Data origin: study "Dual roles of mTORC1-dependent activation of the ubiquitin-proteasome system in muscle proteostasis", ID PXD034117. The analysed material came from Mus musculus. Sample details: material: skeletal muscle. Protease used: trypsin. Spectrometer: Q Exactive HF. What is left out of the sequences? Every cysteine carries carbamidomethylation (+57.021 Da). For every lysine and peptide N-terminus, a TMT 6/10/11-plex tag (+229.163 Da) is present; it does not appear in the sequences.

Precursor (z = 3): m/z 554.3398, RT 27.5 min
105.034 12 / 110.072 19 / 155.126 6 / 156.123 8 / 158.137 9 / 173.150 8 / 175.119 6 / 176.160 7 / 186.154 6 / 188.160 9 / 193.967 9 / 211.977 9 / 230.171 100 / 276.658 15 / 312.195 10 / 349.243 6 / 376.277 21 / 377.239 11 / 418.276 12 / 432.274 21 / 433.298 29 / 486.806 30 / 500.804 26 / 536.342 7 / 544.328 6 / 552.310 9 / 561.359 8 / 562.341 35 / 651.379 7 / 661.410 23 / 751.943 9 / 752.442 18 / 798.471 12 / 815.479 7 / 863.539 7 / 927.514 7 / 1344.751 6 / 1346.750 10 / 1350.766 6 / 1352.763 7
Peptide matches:
  FKEHVEGK: confident, 99%
Chemical formula: C68[13C]12H128N15[15N]3O19 | Calculated monoisotopic mass: 1659.9917 Da | Mass error: +3.5 ppm | Share of listed intensity explained: 56% | Bond coverage: 7 of 7 | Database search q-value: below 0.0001 | Taxon: Mus musculus | Precursor neutral mass: 1659.998 Da | Stretches of unproven order: none
Annotation:
105.034 12 [?] / 110.072 19 [imm(H)] / 155.126 6 [?] / 156.123 8 [?] / 158.137 9 [?] / 173.150 8 [?] / 175.119 6 [?] / 176.160 7 [?] / 186.154 6 [?] / 188.160 9 [?] / 193.967 9 [?] / 211.977 9 [?] / 230.171 100 [cleaved tag] / 276.658 15 [?] / 312.195 10 [?] / 349.243 6 [a1] / 376.277 21 [y1] / 377.239 11 [b1] / 418.276 12 [?] / 432.274 21 [b3^2+] / 433.298 29 [y2] / 486.806 30 [?] / 500.804 26 [b4^2+] / 536.342 7 [?] / 544.328 6 [y3-H2O] / 552.310 9 [?] / 561.359 8 [?] / 562.341 35 [y3] / 651.379 7 [?] / 661.410 23 [y4] / 751.943 9 [?] / 752.442 18 [?] / 798.471 12 [y5] / 815.479 7 [?] / 863.539 7 [b3] / 927.514 7 [y6] / 1344.751 6 [?] / 1346.750 10 [?] / 1350.766 6 [?] / 1352.763 7 [?]